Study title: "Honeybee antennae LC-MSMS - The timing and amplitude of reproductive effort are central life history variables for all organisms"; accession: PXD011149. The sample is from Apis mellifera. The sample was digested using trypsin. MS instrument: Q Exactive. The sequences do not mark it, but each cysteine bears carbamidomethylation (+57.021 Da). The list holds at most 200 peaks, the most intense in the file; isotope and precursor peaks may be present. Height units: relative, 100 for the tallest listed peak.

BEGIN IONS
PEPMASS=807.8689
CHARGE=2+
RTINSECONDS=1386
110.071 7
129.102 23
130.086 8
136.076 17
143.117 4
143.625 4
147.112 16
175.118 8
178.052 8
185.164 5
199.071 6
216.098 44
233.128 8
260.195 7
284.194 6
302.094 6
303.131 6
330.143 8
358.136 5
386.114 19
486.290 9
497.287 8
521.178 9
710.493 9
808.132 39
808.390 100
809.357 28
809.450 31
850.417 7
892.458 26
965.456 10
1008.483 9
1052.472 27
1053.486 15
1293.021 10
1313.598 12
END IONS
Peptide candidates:
  SQSPYSDYNSPEIK 0.99
Mods: none
Elemental formula: C70H103N17O27
Mass error: +1.4 ppm
Explained intensity: 32%
Bond coverage: 8 of 13
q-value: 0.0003
From protein: HBS1-like protein isoform X1 (LOC551269, A0A7M7IXE6)
Precursor neutral mass: 1613.723 Da
Residues whose order the peaks leave open: S1-Q2, P4-Y5, Y8-S10, P11-E12
Peak labels: y1-H2O 129.102 | y1-NH3 130.086 | Y immonium 136.076 | y1 147.112 | b2-NH3 199.071 | b2 216.098 | y2 260.195 | b3 303.131 | y4 486.290 | y7 850.417 | y8 965.456 | y9 1052.472